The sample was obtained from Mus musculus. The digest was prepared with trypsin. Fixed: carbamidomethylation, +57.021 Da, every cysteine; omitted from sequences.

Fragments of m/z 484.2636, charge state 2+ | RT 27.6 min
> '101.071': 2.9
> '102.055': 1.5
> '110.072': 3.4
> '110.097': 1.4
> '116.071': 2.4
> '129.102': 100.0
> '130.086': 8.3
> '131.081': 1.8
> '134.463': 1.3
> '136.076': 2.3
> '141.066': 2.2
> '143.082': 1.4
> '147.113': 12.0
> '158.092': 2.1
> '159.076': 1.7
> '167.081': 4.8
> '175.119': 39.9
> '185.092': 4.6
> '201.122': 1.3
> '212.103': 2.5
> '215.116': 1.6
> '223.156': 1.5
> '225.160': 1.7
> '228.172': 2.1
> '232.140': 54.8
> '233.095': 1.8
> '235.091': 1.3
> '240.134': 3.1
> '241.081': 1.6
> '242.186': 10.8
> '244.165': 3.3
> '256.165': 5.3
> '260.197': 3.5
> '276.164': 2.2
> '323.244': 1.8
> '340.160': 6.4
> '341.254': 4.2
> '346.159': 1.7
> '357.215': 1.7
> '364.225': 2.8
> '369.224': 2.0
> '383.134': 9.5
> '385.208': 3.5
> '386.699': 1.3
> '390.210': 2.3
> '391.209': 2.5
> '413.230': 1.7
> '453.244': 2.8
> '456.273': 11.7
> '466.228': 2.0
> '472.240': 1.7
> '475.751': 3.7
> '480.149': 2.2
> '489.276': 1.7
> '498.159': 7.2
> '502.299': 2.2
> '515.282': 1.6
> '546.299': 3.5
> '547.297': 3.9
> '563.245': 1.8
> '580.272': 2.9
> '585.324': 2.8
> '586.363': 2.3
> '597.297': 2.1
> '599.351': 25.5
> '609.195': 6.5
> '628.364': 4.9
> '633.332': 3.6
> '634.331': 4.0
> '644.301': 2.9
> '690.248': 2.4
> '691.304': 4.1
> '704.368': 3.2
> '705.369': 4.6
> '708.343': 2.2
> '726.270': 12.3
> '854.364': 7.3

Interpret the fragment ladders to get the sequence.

The neutral mass calculated from the precursor m/z 484.2636 and charge 2+ is 966.513 Da.

The y series is read from the C-terminus and starts from water plus a proton (19.018):
y1 147.113: +128.095 = K
y2 260.197: +113.084 = L/I
y4 502.299: +242.102 = a gap that could be N + Q
y5 599.351: +97.052 = P
MH+ exceeds the last y ion by 368.17, corresponding to an unresolved gap

The b series goes from the N-terminus, and its starting value is a proton (1.007):
b? 241.081: +240.074 = an unresolved gap
b? 466.228: +225.147 = a gap that could be K + P
b? 580.272: +114.044 = N
From the final b ion to the full peptide (MH+, water subtracted): 369.24 = an unresolved gap

The complement of y 599.351 lies 128.10 from b 241.081: K
The complement of y 260.197 lies 128.06 from b 580.272: Q

What the steps support is <240.074>KPNQLK; they leave the rest open. L is written for L/I.

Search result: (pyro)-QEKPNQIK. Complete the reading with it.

Gap 240.074 -> (pyro)-QE (240.075)
The whole peptide comes to 966.513 Da, against 966.513 measured.

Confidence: 99%
Interpreted peaks: 129.102 y1-H2O+ | 599.351 y5+ | 147.113 y1+ | 242.186 y2-H2O+ | 130.086 y1-NH3+ | 691.304 b6-NH3+ | 475.751 prec-NH3++ | 260.197 y2+ | 580.272 b5+ | 101.071 Q immonium | 364.225 y6++ | 502.299 y4+ | 466.228 b4+ | 563.245 b5-NH3+ | 346.159 b6-NH3++ | 241.081 b2+ | 102.055 E immonium
Another precursor seems to contribute: EMASGVNTR/2 at m/z 482.73, with 175.119 y1+ | 390.210 y3+ | 489.276 y4+ | 546.299 y5+ | 633.332 y6+ | 704.368 y7+